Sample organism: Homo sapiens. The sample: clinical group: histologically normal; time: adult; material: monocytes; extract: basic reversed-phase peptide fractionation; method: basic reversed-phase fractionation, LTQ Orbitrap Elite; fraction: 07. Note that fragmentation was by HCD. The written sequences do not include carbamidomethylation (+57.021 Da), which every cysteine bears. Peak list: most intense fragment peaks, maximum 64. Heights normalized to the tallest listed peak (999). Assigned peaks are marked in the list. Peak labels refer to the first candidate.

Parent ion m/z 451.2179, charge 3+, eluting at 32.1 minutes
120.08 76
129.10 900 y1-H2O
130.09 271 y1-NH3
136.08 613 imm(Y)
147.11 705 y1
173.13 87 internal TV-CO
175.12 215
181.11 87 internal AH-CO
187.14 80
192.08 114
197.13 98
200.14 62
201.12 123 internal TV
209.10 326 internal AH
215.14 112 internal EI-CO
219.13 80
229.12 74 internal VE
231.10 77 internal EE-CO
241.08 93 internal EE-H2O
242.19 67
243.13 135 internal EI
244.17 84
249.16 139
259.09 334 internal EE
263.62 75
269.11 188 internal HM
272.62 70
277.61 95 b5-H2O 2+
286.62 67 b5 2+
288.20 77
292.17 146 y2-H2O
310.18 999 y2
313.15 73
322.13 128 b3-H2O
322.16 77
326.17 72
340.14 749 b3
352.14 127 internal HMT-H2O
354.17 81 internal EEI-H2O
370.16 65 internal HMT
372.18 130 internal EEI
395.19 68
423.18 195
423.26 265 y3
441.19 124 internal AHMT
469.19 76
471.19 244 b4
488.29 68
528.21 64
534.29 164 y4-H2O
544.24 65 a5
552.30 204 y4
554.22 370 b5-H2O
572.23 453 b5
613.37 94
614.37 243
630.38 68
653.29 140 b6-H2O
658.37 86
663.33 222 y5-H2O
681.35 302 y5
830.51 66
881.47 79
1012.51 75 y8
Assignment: MAHMTVEEIYK [very strong]
Mods: none; Chemical formula: C59H94N14O18S2; Theoretical neutral mass: 1350.6312 Da; Backbone bonds with an ion: 8 of 10; Species: Homo sapiens; Residues the ladder does not order: M1-H3